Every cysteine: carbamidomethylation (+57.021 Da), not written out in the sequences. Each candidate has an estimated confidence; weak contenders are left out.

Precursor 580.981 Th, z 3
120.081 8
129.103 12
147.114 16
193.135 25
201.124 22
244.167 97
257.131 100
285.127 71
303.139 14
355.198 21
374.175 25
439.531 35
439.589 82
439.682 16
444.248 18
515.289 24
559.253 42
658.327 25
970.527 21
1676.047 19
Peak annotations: 147.114: y1+, 244.167: y2+, 444.248: y4+, 515.289: y5+, 970.527: y9+, 303.139: b2+, 374.175: b3+, 559.253: b5+, 658.327: b6+, 129.103: y1-H2O+, 355.198: y3-H2O+, 285.127: b2-H2O+
Possible peptides:
1) [+42.0106]-M[+15.9949]IAGQVLDINLAAEPK - good, 90%
Mods: acetylation on the N-terminus and oxidation on M1; Calculated mass: 1739.9128 Da; Share of listed intensity explained: 56%; Bond coverage: 9 of 15; Source protein: Heterogeneous nuclear ribonucleoproteins C1/C2 (HNRNPC, P07910); Position in protein: 74-89; Measured neutral mass: 1739.921 Da; Order not fixed by the main ion series: M1-I2, G4-Q5, D8-L11, A13-E14

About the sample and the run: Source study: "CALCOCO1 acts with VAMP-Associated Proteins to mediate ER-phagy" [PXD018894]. The specimen is from Homo sapiens. Experimental condition: strain: Flp-In T-REx HEK293; material: cell lysate; genotype: stable expression of EGFP-CALCOCO1; treatment: bait: EGFP-CALCOCO1; extract: GFP immunoprecipitate. Proteins were subjected to digestion with trypsin. Spectra were acquired by HCD fragmentation; the instrument was Q Exactive.